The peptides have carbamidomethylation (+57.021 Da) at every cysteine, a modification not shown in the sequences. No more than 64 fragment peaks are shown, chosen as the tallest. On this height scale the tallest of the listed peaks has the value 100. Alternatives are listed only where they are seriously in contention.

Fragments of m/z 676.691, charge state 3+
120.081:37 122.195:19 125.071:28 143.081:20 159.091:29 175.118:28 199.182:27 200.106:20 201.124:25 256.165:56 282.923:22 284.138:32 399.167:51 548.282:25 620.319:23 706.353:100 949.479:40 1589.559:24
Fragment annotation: y1 +R at 175.118, y4 +MLE at 548.282, y6 +SA at 706.353, y9 +GSV at 949.479, b2 +AA at 143.081, b3 +L at 256.165, b2-H2O at 125.071, int. PW at 284.138, int. PWD at 399.167, imm W at 159.091
Proposed peptides:
- AALIAQPWDLGSVSAMLER 90%
Mods: none
Chemical formula: C90H146N24O27S
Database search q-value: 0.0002
Protein: DNA gyrase subunit A (gyrA, B4EZ29)
Position in protein: 408-426
Taxon: Proteus mirabilis
Neutral mass: 2027.051 Da

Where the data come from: Species listed for the study: Candida albicans and Proteus mirabilis HI4320. Recorded for this sample: strain: HI4320; medium: KBM cell culture medium; treatment: none (unconditioned medium); time: 5 h. Proteolysis: trypsin. Instrument used: Q Exactive HF.